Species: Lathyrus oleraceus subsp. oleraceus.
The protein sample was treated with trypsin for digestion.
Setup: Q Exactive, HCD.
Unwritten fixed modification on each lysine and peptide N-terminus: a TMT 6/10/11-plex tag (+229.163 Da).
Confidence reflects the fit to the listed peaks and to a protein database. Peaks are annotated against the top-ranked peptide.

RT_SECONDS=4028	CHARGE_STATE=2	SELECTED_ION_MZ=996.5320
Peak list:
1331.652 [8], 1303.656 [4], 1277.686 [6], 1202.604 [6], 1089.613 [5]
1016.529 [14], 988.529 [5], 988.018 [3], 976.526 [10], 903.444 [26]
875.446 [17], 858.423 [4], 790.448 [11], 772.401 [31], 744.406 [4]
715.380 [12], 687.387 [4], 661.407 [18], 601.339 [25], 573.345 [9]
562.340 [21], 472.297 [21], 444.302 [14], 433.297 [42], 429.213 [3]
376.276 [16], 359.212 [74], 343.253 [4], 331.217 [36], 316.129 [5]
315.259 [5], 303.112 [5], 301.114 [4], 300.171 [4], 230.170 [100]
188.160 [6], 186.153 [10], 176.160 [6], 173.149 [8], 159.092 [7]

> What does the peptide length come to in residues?
Peptide length = 13 residues.

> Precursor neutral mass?
By the relation M = (m/z − 1.00728) × 2, M is 1991.049 Da.

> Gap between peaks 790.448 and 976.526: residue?
Here the gap is 186.078, a match for tryptophan (W) with its residue mass of 186.079.

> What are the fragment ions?
- y1, 376.276
- y2, 433.297
- y3, 562.340
- y4, 661.407
- y5, 790.448
- y6, 976.526
- y7, 1089.613
- y9, 1277.686
- b1, 359.212
- b2, 472.297
- b3, 601.339
- b4, 715.380
- b5, 772.401
- b6, 903.444
- b7, 1016.529
- b8, 1202.604
- b9, 1331.652
- a1, 331.217
- a2, 444.302
- a3, 573.345
- a4, 687.387
- a5, 744.406
- a6, 875.446
- a7, 988.529
- a9, 1303.656
- p-17(2+), 988.018
- LW internal, 300.171
- ENG internal, 301.114
- NGM internal, 303.112
- WE internal, 316.129
- LWE internal, 429.213
- imm W, 159.092
- tag ion, 230.170

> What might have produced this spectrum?
EIENGMLWEVEGK
ID confidence: very high

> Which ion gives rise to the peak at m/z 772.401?
m/z 772.401 corresponds to b5, i.e. the first 5 residues (EIENG), charge 1+.

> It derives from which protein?
Translationally-controlled tumor protein homolog (TCTP, P50906, Pisum sativum), residues 22 to 34 (not unique: other genes encoding it, 1).

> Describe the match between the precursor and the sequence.
The m/z should be 996.5293 in theory, so the error is +2.8 ppm.